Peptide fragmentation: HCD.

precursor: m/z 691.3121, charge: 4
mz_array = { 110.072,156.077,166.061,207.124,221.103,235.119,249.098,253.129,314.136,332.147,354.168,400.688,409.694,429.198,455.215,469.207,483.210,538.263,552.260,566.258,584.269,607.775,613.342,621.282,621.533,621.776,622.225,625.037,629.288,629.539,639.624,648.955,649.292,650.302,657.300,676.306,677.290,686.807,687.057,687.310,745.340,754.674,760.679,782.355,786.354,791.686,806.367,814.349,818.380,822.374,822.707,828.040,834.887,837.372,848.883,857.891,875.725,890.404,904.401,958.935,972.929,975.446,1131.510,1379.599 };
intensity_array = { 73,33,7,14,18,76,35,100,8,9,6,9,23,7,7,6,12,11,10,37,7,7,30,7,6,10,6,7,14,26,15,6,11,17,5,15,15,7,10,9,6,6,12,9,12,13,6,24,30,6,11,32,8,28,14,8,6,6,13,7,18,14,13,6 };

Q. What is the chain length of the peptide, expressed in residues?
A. Number of residues: 24.

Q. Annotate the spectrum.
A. 156.077 = y1 +H | 253.129 = y2 +P | 584.269 = y5 +GHH | 818.380 = y7 +PH | 409.694 = y7²⁺ | 857.891 = y15²⁺ | 650.302 = y17³⁺ +PH | 760.679 = y20³⁺ +GHH | 806.367 = y21³⁺ +H | 629.288 = y22⁴⁺ +P | 249.098 = b2 +(-17.03)-QH | 483.210 = b4 +PH | 677.290 = b6 +GH | 814.349 = b7 +H | 621.776 = b11²⁺ | 1379.599 = b12 +H | 904.401 = b16²⁺ | 972.929 = b17²⁺ +H | 648.955 = b17³⁺ | 791.686 = b21³⁺ | 837.372 = b22³⁺ +H | 235.119 = y2-H2O | 221.103 = a2 | 455.215 = a4 | 649.292 = a6 | 786.354 = a7 | 686.807 = precursor-H2O⁴⁺ | 687.057 = precursor-NH3⁴⁺ | 332.147 = int. HGH | 429.198 = int. HPHG | 469.207 = int. HGHH | 566.258 = int. PHGHH | 110.072 = Imm-H | 629.539 = y22⁴⁺ M+1 | 687.310 = precursor-NH3⁴⁺ M+1

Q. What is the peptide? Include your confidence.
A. {"(-17.03)-QHPHGHHPHGHHPHGHHPHGHHPH": "99%"}